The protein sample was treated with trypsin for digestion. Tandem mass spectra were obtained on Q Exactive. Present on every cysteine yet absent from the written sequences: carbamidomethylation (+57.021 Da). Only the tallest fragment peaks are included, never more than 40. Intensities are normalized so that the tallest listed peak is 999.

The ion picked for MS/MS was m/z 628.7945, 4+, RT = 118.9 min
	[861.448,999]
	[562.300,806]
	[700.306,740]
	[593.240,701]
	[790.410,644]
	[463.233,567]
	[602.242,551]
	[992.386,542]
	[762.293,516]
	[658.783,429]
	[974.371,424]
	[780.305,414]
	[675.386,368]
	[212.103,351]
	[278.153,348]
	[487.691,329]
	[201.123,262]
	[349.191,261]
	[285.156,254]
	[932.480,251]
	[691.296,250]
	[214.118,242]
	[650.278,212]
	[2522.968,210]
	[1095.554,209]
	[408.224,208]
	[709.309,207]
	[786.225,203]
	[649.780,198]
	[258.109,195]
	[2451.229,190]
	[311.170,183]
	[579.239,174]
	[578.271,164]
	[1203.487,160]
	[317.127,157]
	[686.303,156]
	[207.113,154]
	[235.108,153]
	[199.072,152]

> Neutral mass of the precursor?
The value is 2511.149 Da, the product of (m/z − 1.00728) and 4.

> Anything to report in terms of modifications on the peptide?
The answer is no.

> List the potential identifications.
EDFGGHHPDPNLTYAADLVNAMK, 0.99

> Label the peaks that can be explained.
278.153 = y2, 349.191 = y3, 463.233 = y4, 562.300 = y5, 675.386 = y6, 790.410 = y7, 861.448 = y8, 932.480 = y9, 1095.554 = y10, 780.305 = b7, 992.386 = b9, 1203.487 = b11, 602.242 = b11^2+, 658.783 = b12^2+, 709.309 = b13^2+, 762.293 = b7-18, 974.371 = b9-18, 487.691 = b9-18^2+, 593.240 = b11-18^2+, 649.780 = b12-18^2+, 650.278 = b12-17^2+, 700.306 = b13-18^2+, 207.113 = YA-28 internal, 212.103 = PN internal, 214.118 = VN internal, 235.108 = YA internal, 258.109 = AAD internal, 285.156 = VNA internal, 317.127 = NAM internal

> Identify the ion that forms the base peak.
m/z 861.448 represents y8, namely the last 8 residues (ADLVNAMK), charge 1+.

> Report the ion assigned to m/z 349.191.
m/z 349.191 = y3; the last 3 residues (AMK), charge 1+.